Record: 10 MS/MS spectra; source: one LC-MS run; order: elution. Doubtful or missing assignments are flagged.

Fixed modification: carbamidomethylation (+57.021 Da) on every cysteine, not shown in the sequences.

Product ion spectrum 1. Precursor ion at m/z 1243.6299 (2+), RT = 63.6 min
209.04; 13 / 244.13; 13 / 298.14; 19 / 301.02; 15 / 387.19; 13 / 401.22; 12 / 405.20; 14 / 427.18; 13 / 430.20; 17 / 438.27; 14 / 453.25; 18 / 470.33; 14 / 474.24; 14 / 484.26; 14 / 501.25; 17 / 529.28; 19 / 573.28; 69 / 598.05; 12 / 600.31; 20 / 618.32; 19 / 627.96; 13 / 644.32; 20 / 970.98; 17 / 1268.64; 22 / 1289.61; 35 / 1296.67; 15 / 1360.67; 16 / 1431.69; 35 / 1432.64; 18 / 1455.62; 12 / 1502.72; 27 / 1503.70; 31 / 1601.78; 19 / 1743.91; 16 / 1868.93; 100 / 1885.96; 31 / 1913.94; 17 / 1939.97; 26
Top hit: FGVTAAAPVAVAAAPAAGGGAAAAPAEEK and a sodium ion in place of a proton (+21.982 Da), position not fixed by the fragments, 40%; something unlisted, 60%
Annotated peaks:
  1868.93 y22+
  1289.61 y15+
  1431.69 y17+
  1502.72 y18+
  1939.97 y23+
  600.31 b7-H2O+
  529.28 b6-H2O+
  298.14 y2+
  1601.78 y19+
  618.32 b7+
  1360.67 y16+
  438.27 internal-PVAVA
  427.18 y3+
  387.19 b4-H2O+
  244.13 internal-TAA

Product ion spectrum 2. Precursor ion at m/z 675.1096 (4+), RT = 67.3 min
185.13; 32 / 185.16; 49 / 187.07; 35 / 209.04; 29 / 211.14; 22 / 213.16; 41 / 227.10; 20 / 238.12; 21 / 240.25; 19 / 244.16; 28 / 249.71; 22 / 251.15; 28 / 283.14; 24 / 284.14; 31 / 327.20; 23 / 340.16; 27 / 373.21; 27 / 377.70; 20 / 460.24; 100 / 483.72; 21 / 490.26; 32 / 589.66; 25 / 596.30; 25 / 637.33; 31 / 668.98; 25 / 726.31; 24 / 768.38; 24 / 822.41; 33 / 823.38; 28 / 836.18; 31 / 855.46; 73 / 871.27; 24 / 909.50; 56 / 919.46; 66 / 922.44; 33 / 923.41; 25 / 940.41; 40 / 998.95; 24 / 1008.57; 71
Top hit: LVEKGEPVGVIAAQSIGEPGTQLTM[Oxidation]R as its M+1 isotope, 60%; something unlisted, 40%
Annotated peaks:
  460.24 y8++
  855.46 y8-CH4SO+
  1008.57 b10+
  919.46 y8+
  909.50 b9+
  185.16 a2+
  213.16 b2+
  822.41 y7+

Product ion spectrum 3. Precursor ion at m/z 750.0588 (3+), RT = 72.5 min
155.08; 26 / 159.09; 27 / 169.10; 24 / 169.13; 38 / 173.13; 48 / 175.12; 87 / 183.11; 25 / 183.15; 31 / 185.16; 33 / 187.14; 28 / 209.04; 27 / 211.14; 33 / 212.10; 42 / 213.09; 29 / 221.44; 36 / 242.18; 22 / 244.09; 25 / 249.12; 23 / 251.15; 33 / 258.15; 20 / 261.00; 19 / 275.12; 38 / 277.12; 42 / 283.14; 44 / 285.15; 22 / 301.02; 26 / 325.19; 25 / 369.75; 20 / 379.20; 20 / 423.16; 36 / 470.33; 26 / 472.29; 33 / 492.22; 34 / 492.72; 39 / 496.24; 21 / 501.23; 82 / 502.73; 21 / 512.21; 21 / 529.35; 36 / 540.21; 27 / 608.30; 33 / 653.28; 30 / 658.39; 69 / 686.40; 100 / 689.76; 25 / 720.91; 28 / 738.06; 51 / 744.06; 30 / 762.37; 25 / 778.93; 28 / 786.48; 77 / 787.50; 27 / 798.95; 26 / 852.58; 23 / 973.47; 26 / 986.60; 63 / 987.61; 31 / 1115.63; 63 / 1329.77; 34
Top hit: ESDHALHQTLESLKEQILR as its M+1 isotope, 98%
Annotated peaks:
  175.12 y1+
  501.23 b9-H2O++
  786.48 y6+
  658.39 y5+
  1115.63 y9+
  986.60 y8+
  529.35 y4+
  1329.77 y11+
  653.28 b6+
  744.06 prec-NH3+++
  720.91 y12-NH3++
  540.21 b5+

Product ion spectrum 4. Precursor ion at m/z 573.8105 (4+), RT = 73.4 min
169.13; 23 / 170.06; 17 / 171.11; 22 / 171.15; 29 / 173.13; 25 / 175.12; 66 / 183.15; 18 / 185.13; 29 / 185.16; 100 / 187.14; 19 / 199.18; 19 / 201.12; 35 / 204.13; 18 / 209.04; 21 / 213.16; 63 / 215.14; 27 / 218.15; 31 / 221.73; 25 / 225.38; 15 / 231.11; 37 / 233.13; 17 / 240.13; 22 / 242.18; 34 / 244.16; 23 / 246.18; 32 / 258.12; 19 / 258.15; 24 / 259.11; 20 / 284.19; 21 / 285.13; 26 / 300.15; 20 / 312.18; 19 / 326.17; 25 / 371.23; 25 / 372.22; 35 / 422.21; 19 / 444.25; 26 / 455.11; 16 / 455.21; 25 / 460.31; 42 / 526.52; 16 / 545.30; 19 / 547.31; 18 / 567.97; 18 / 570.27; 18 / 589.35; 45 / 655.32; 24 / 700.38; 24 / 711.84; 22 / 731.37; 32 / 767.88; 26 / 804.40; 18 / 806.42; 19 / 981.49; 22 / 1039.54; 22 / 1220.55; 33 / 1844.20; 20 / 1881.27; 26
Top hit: IKESASYLFHVADIQETIVK as its M+1 isotope, 90%
Annotated peaks:
  589.35 y5+
  460.31 y4+
  242.18 b2+
  246.18 y2+
  731.37 b13++
  371.23 b3+
  700.38 y12++
  1039.54 b9+
  300.15 b6-NH3++

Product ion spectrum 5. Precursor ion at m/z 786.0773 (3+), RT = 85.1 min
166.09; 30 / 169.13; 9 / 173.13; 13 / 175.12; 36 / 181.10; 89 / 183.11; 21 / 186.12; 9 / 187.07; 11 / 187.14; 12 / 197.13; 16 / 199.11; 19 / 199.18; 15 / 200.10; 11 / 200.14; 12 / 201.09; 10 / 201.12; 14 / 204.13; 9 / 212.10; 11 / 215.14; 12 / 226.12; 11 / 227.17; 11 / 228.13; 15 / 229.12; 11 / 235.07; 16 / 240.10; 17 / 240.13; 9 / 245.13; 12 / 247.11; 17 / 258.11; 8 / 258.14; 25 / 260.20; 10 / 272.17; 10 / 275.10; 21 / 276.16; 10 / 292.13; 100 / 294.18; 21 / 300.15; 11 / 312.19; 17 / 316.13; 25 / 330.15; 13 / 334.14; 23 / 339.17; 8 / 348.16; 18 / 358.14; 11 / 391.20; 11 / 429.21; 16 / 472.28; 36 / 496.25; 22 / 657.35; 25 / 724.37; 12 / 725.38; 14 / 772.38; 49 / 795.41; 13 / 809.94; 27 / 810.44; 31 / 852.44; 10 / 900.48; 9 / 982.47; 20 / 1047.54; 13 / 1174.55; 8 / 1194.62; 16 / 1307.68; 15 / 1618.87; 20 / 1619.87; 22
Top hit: YQVM[Oxidation]SIPTILFFKN[Deamidated]GQPVEK, 99%
Annotated peaks:
  292.13 b2+
  772.38 y7+
  472.28 y4+
  810.44 y14++ 13C
  809.94 y14++
  657.35 y6+
  316.13 internal-VM[Oxidation]S-H2O
  258.14 y2-H2O+
  334.14 internal-VM[Oxidation]S
  1619.87 y14+ 13C
  294.18 internal-IPT-H2O
  275.10 b2-NH3+
  1618.87 y14+
  348.16 internal-M[Oxidation]SI
  312.19 internal-IPT
  1194.62 y10+
  228.13 y4-NH3++
  1307.68 y11+
  330.15 internal-M[Oxidation]SI-H2O
  1047.54 y9+
  391.20 b3+
  276.16 y2+
  900.48 y8+

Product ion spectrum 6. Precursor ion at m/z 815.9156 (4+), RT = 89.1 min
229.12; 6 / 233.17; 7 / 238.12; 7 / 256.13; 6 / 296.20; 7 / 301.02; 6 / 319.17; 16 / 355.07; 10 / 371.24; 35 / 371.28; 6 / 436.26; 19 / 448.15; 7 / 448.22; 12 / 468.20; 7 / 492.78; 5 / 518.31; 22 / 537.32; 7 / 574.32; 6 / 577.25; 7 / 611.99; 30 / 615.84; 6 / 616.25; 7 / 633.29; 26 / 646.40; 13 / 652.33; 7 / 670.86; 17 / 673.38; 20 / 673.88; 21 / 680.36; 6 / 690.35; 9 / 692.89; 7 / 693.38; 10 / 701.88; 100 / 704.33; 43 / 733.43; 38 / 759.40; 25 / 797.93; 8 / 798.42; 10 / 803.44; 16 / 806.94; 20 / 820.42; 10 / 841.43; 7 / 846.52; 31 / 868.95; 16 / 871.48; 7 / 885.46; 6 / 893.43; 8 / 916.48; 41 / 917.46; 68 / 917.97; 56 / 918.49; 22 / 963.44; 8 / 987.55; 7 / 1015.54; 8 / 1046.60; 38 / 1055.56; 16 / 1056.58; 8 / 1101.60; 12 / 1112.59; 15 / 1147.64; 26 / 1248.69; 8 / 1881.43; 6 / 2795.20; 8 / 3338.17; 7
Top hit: GKVIGIDLGTTNSCVAIMSGGDPVVIANAEGSR as its M+2 isotope, 60%; something unlisted, 40%
Annotated peaks:
  704.33 y7+
  916.48 y9+
  633.29 y6+
  319.17 y3+
  1112.59 y11+
  448.22 y4+
  1015.54 y10+
  841.43 b17-H2O++
  616.25 y6-NH3+

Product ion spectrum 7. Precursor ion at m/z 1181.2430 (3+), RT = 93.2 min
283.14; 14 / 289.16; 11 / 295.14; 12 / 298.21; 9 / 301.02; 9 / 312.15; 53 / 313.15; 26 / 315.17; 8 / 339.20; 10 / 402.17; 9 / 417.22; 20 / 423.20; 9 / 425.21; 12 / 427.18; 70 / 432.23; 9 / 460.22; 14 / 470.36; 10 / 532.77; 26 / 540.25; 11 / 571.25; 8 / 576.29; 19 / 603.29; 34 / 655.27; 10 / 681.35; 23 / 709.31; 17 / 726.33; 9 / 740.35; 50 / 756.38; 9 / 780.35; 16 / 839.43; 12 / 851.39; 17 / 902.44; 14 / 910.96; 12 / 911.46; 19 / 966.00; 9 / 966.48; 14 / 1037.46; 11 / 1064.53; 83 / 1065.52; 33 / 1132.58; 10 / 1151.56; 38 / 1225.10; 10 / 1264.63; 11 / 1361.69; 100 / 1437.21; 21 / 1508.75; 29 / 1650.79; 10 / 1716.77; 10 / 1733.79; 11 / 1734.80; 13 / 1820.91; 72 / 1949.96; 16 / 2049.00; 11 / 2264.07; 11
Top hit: GALPVDDPNAAAWSQVQPSQFPLSPQVHWQNR as its M+1 isotope, 70%; GALPVDDPN[Deamidated]AAAWSQVQPSQFPLSPQVHWQNR, 15%; something unlisted, 15%
Annotated peaks, assuming the first:
  1361.69 y11+
  1064.53 y8+
  1820.91 y15+
  427.18 internal-PVDD
  312.15 internal-PVD
  740.35 y5+
  1151.56 y9+
  603.29 y4+
  1508.75 y12+
  313.15 internal-QPS
  532.77 y8++
  681.35 y11++
  1437.21 y25++
  417.22 y3+
  576.29 y9++
  911.46 y15++ 13C
  283.14 internal-PNA
  902.44 y15-NH3++
  966.48 y16-NH3++
  460.22 internal-PSQF
  425.21 internal-PNAAA
  910.96 y15++
  839.43 y6+
  295.14 internal-QPS-H2O
  289.16 y2+
  1264.63 y10+
  1225.10 y20++
  339.20 b4+

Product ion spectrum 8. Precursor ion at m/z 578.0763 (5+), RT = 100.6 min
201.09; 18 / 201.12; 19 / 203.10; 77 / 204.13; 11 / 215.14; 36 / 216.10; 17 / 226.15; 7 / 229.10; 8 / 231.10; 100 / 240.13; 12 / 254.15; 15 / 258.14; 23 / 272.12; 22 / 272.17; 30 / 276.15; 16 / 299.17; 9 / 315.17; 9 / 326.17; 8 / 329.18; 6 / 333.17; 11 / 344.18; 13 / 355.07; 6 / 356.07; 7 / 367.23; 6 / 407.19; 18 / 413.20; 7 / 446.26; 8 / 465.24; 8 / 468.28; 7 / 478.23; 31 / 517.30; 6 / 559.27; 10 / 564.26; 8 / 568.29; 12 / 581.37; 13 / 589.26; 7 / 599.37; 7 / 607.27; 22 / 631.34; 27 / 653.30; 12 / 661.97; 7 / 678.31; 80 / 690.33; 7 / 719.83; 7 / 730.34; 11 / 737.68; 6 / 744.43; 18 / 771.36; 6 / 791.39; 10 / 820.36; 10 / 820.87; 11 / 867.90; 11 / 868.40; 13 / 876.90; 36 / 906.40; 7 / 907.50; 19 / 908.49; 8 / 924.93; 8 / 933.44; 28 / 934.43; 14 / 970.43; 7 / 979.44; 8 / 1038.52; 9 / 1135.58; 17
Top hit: TEISQVGTISANNDKTIGDLIAEAMEK with a calcium ion in place of two protons (+37.947 Da) (unlocalised), 40%; something unlisted, 60%
Annotated peaks:
  231.10 b2+
  678.31 y6+
  203.10 a2+
  215.14 internal-TI
  478.23 y4+
  258.14 y2-H2O+
  607.27 y5+
  272.12 internal-AEA
  201.12 internal-IS
  407.19 y3+
  201.09 internal-AE
  216.10 internal-SQ
  276.15 y2+
  934.43 b18++
  344.18 b3+
  653.30 y18+++
  559.27 b5+
  791.39 y7+
  315.17 internal-SQV
  979.44 y18++
  326.17 b3-H2O+
  970.43 y18-H2O++
  413.20 b4-H2O+
  589.26 y5-H2O+
  329.18 internal-ISQ

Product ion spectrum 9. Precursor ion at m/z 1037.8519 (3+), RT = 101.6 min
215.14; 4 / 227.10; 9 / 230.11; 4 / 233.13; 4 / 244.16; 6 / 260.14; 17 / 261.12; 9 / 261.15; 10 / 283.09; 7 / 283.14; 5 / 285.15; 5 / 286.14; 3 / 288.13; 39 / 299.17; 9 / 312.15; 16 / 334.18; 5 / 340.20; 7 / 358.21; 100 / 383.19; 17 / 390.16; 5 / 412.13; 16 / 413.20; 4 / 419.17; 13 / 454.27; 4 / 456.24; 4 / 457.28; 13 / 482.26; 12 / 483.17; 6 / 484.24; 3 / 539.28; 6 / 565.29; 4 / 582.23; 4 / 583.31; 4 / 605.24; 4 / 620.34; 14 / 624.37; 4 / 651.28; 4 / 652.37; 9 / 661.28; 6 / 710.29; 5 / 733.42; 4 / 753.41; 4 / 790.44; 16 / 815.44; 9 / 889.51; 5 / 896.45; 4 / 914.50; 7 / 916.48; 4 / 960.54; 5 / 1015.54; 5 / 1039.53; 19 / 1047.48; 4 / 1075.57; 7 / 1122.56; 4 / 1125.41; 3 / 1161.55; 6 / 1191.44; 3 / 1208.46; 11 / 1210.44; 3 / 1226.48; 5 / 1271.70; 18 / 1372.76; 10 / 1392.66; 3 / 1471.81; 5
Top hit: TWMYQDNDATLGQVVTP[Oxidation]VDAVGIYVPGGK as its M+1 isotope, 75%; TWM[Oxidation]YQDNDATLGQVVTPVDAVGIYVPGGK as its M+1 isotope, 10%
These differ only in where the modification sits.
Annotated peaks, assuming the first:
  358.21 y4+
  288.13 b2+
  260.14 a2+
  790.44 y8+
  620.34 y6+
  419.17 b3+
  457.28 y5+
  1208.46 b10-H2O+
  261.15 y3+
  299.17 internal-LGQ
  1075.57 y11+
  340.20 y4-H2O+
  1226.48 b10+
  334.18 internal-GIY
  960.54 y10+
  285.15 internal-GQV
  889.51 y9+
  710.29 b5+
  215.14 internal-TL
  582.23 b4+
  733.42 y7+
  286.14 internal-VDA
  1125.41 b9+

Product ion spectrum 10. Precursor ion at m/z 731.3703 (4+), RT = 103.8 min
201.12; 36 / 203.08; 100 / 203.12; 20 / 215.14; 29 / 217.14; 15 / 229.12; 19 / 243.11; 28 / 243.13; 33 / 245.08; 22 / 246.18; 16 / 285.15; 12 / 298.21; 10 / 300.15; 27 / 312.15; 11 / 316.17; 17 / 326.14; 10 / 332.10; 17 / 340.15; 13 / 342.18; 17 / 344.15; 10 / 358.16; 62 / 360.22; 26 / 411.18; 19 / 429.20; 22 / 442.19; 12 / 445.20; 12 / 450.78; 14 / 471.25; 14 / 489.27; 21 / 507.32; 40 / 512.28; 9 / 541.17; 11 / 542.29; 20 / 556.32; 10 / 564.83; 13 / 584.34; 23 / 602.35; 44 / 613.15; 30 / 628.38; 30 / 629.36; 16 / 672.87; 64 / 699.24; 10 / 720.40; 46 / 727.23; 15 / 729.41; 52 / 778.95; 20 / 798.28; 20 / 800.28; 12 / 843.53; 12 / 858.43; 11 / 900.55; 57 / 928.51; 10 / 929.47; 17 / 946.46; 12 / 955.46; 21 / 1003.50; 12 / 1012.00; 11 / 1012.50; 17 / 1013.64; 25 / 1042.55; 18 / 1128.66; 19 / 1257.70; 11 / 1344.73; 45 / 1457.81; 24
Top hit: AMLEDIAILTGGQVISEDLGIKLENVK plus an iron(III) ion in place of three protons (+52.911 Da), site not determined, 90%
Annotated peaks:
  203.08 b2+
  672.87 y12++
  358.16 internal-EDL
  900.55 y8+
  729.41 y13++
  720.40 y13-H2O++
  1344.73 y12+
  602.35 y5+
  507.32 y9++
  201.12 internal-IS
  243.13 internal-LE
  613.15 b5+
  215.14 internal-LT
  243.11 internal-GGQ
  300.15 internal-DIA
  360.22 y3+
  1013.64 y9+
  1457.81 y13+
  584.34 y5-H2O+
  245.08 internal-ED
  489.27 y4+
  778.95 y14++
  1128.66 y10+
  229.12 internal-DI
  316.17 b3+
  342.18 internal-GGQV
  246.18 y2+
  450.78 y8++
  340.15 internal-EDL-H2O
  564.83 y10++
  843.53 y7+
  285.15 internal-GQV
  1257.70 y11+
  298.21 internal-IAI
  556.32 y10-NH3++

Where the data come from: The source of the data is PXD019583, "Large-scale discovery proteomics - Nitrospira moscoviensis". Taxon: Nitrospira moscoviensis. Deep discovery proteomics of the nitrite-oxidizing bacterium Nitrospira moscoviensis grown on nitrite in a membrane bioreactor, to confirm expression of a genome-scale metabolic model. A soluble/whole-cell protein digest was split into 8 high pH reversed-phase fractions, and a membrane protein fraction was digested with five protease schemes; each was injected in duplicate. Sample conditions: run type: fraction series; strain: M-1; genome: NZ_CP011801.1; material: cells; medium: NOB mineral salts medium with nitrite; setting: membrane bioreactor, steady state; extract: soluble protein fraction, high pH reversed-phase fractionated; fraction: high pH fraction 6. Proteins were proteolysed with trypsin. The data come from Q Exactive.